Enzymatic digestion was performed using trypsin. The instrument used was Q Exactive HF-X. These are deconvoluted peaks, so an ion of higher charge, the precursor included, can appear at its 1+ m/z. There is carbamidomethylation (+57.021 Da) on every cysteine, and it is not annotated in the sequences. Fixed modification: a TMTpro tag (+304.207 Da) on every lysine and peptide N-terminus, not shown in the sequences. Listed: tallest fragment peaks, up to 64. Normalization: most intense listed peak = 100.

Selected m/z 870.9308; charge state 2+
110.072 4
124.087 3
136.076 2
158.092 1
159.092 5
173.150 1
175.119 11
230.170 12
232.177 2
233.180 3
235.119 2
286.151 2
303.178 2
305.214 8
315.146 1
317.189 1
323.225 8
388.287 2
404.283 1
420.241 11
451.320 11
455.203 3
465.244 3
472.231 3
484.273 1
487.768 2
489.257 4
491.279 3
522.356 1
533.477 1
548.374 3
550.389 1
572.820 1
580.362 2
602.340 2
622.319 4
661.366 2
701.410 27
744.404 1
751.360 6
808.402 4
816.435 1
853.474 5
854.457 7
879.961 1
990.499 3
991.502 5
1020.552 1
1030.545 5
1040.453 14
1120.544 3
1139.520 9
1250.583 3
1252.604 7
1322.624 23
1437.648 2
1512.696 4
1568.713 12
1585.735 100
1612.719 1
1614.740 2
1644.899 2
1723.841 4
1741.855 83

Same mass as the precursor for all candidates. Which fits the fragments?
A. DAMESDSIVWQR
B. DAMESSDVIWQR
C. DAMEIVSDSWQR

B fits best. In terms of matched b and y ions, the counts are 12 for A, 15 for B and 10 for C.

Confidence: very strong
What each peak is:
ion	m/z
y_1-NH3	158.09
immonium W	159.09
y_1	175.12
y_2-NH3	286.15
y_2	303.18
tag ion	305.21
b_1	420.24
y_3-NH3	472.23
y_3	489.26
b_2	491.28
y_4	602.34
b_3	622.32
y_5	701.41
b_4	751.36
y_6	816.44
y_8	990.50
b_7	1040.45
b_8	1139.52
y_10	1250.58
b_9	1252.60